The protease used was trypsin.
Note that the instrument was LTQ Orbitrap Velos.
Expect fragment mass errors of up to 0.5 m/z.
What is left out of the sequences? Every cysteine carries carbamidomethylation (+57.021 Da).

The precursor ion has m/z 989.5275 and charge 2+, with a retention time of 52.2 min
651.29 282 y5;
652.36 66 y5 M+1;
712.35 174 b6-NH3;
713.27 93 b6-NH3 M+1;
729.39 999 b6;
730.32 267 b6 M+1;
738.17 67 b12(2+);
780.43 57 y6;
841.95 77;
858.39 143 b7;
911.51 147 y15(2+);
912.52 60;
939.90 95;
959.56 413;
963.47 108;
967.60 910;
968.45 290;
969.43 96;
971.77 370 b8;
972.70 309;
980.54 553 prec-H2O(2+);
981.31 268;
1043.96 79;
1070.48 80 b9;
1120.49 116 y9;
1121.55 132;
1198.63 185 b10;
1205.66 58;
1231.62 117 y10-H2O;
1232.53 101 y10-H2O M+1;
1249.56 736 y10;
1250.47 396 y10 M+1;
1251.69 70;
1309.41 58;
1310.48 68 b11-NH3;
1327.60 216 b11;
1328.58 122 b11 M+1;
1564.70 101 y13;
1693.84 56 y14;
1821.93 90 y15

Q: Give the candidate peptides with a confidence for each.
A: RKEVTDEIVKEFMTPR
How sure: very strong, 99%
Runners-up: none